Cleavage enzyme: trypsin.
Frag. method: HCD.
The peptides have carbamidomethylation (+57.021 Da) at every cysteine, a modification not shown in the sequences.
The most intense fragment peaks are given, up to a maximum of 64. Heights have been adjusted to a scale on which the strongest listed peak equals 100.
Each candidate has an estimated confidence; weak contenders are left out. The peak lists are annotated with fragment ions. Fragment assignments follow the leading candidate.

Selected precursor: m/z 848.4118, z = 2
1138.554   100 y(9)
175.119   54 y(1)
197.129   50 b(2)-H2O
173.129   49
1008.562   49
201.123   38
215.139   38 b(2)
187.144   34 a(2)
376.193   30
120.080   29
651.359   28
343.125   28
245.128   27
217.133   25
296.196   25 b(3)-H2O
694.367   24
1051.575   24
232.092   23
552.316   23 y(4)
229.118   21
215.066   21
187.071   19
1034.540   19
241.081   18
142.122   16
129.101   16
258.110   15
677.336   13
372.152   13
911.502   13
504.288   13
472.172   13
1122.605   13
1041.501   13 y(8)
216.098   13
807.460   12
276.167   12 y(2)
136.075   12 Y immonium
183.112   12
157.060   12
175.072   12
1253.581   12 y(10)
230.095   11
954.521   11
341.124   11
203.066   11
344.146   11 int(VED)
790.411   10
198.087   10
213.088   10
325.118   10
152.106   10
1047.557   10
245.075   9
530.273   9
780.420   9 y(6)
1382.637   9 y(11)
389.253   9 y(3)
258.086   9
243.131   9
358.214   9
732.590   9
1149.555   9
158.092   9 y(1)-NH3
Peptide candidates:
#1 LTVEDPCTVEYITR 90%
Modifications: only the fixed ones
Elemental formula: C73H118N18O26S
Calculated monoisotopic mass: 1694.8185 Da
Explained intensity: 34%
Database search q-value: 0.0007
Measured neutral mass: 1694.809 Da